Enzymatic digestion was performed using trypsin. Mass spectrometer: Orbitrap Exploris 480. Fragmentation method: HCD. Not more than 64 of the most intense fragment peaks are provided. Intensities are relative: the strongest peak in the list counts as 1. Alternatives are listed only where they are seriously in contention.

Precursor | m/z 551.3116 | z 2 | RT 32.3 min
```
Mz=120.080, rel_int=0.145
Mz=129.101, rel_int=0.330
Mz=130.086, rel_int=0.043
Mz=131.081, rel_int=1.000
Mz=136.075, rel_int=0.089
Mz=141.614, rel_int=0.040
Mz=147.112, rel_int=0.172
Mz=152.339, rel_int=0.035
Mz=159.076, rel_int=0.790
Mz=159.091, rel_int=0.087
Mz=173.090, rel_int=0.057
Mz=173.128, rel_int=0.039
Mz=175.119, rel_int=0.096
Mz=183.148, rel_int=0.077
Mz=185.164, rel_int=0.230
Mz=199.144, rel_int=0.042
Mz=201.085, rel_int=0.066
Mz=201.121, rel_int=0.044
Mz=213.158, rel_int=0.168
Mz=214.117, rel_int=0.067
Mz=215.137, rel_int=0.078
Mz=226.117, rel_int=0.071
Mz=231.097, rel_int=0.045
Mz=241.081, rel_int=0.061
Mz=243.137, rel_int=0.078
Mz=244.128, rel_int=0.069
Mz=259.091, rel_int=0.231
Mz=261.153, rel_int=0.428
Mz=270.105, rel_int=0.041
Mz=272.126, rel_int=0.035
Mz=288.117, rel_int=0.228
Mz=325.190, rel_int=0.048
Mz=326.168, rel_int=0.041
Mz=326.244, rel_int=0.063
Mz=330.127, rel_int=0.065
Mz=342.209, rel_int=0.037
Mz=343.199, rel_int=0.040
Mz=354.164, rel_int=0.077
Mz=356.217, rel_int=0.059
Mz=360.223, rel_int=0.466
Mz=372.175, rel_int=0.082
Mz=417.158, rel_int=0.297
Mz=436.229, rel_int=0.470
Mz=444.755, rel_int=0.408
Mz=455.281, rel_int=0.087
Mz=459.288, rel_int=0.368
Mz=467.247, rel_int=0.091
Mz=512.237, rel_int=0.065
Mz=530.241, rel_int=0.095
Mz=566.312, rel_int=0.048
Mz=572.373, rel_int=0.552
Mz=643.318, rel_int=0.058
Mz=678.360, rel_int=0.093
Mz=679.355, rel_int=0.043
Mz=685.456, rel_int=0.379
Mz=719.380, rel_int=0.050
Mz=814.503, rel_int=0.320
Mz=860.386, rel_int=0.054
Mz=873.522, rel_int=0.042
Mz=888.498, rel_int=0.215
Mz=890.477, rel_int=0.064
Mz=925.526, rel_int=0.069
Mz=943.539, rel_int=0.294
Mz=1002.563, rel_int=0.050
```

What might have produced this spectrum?
SAEEILVVNK
ID confidence: 0.99
Runners-up: nothing close

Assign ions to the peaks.
147.112  y1
261.153  y2
360.223  y3
459.288  y4
572.373  y5
685.456  y6
814.503  y7
943.539  y8
159.076  b2
288.117  b3
417.158  b4
530.241  b5
129.101  y1-H2O
130.086  y1-NH3
244.128  y2-NH3
342.209  y3-H2O
343.199  y3-NH3
925.526  y8-H2O
270.105  b3-H2O
131.081  a2
173.090  int AE-CO
185.164  int LV-CO
199.144  int VV
201.085  int AE
213.158  int LV
214.117  int VN
231.097  int EE-CO
241.081  int EE-H2O
259.091  int EE
326.244  int ILV
330.127  int AEE
354.164  int EEI-H2O
356.217  int EIL
372.175  int EEI
455.281  int EILV

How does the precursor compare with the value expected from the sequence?
Theoretical m/z = 551.3111, thus error = +0.8 ppm.

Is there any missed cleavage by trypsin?
Zero missed sites.